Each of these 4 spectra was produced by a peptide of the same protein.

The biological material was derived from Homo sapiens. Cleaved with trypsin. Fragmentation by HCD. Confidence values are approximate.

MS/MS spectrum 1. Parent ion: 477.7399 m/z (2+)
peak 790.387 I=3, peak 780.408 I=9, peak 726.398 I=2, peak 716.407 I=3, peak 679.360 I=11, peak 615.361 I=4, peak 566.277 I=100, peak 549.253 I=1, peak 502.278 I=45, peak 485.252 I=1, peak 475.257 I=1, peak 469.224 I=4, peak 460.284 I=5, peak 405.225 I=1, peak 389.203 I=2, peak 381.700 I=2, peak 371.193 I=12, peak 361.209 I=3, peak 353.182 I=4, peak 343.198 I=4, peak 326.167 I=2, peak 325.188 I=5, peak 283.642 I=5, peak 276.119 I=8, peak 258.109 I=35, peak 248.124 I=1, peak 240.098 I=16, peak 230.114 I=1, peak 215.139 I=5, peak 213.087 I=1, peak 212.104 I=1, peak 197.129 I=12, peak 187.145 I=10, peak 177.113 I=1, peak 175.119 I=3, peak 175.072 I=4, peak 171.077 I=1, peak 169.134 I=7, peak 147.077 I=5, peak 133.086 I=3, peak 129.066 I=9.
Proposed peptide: SSTLPFM(+15.99)R
Estimated confidence: confident, 99%
Explained peaks: 566.277 y4 | 502.278 y4-CH4SO | 258.109 b3-H2O | 197.129 internal TL-H2O | 371.193 b4-H2O | 679.360 y5 | 187.145 internal TL-CO | 780.408 y6 | 276.119 b3 | 283.642 y4++ | 147.077 a2 | 215.139 internal TL | 469.224 y3 | 175.072 b2 | 615.361 y5-CH4SO | 716.407 y6-CH4SO | 361.209 a4 | 175.119 y1 | 389.203 b4 | 381.700 y6-H2O++ | 549.253 y4-NH3 | 405.225 y3-CH4SO | 248.124 a3

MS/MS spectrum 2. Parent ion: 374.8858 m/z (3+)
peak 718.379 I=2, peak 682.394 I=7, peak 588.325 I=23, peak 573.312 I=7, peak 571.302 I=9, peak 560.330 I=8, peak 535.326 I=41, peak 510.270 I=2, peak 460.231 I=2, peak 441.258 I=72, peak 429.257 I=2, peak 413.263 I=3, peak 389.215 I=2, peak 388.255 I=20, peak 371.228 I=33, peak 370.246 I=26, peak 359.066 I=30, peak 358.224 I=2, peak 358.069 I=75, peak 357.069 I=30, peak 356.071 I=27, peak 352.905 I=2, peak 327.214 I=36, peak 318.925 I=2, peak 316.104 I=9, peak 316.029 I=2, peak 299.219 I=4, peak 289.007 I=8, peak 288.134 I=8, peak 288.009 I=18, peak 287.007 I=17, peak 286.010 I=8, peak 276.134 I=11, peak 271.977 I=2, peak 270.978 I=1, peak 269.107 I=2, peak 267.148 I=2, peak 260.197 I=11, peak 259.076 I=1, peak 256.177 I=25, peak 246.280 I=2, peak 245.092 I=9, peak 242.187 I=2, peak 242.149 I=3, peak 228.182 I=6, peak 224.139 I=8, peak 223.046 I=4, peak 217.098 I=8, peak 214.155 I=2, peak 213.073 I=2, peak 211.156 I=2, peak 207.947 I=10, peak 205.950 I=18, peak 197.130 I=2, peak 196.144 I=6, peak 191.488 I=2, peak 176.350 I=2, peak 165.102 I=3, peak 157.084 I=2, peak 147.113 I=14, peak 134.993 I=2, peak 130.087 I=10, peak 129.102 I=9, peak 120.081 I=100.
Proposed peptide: RVANFFQIK
Estimated confidence: confident, 99%
Explained peaks: 120.081 b2-NH3++ | 441.258 b4 | 535.326 y4 | 327.214 b3 | 371.228 y3-NH3 | 370.246 y3-H2O | 256.177 b2 | 588.325 b5 | 388.255 y3 | 147.113 y1 | 276.134 internal FQ | 260.197 y2 | 130.087 y1-NH3 | 129.102 y1-H2O | 571.302 b5-NH3 | 560.330 a5 | 682.394 y5 | 228.182 a2 | 299.219 a3 | 413.263 a4 | 242.149 internal QI | 214.155 internal QI-CO | 242.187 y2-H2O

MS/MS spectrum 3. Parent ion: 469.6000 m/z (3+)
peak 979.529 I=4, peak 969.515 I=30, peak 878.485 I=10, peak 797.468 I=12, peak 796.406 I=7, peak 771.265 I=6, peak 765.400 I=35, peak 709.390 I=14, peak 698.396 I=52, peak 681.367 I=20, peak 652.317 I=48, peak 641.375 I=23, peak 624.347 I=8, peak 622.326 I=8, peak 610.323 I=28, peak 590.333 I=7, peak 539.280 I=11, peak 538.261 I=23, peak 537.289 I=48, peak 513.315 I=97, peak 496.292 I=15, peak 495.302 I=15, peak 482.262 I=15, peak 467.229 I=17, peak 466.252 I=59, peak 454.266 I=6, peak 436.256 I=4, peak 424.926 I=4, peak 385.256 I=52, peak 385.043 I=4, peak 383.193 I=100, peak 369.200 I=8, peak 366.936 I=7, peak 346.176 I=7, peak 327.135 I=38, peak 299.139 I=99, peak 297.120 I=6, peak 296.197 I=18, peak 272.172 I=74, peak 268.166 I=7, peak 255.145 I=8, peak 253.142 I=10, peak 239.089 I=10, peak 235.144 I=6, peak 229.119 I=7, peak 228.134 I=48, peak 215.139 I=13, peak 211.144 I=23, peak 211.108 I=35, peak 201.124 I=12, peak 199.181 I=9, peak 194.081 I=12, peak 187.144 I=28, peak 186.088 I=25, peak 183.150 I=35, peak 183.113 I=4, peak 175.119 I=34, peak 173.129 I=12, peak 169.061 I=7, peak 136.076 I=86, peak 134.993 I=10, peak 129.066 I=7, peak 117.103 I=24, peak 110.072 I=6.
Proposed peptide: VQPLGDVGQQLPR
Estimated confidence: fairly confident, 90%
Explained peaks: 383.193 internal PLGD | 513.315 y4 | 272.172 y2 | 698.396 y6 | 385.256 y3 | 228.134 b2 | 211.108 b2-NH3 | 175.119 y1 | 969.515 y9 | 610.323 b6 | 641.375 y5 | 681.367 y6-NH3 | 495.302 y4-H2O | 482.262 internal PLGDV | 496.292 y4-NH3 | 709.390 b7 | 797.468 y7 | 539.280 internal PLGDVG | 255.145 y2-NH3 | 624.347 y5-NH3 | 268.166 internal PLG | 590.333 y11++

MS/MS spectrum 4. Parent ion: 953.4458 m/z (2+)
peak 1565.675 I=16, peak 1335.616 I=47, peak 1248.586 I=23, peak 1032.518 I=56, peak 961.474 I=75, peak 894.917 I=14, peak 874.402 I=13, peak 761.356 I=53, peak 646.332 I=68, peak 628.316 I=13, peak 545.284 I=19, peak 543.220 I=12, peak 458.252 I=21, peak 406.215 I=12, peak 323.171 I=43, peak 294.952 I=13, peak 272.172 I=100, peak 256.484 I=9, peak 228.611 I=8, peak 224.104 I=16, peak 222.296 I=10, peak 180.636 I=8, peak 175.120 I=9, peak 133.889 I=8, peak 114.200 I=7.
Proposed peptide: GPSVTESSEASLDTSWPR
Estimated confidence: confident, 99%
Explained peaks: 272.172 y2 | 961.474 y8 | 646.332 y5 | 1032.518 y9 | 761.356 y6 | 1335.616 y12 | 323.171 b4-H2O | 1248.586 y11 | 458.252 y3 | 545.284 y4 | 224.104 b3-H2O | 628.316 y5-H2O | 175.120 y1

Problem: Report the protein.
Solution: Regulator of G-protein signaling 9 (RGS9, O75916).

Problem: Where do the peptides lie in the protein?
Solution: SSTLPFMR (430-437), GPSVTESSEASLDTSWPR (550-567), VQPLGDVGQQLPR (611-623), RVANFFQIK (628-636).

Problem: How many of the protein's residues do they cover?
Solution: Residue count: 48 covered of 674 total (7%).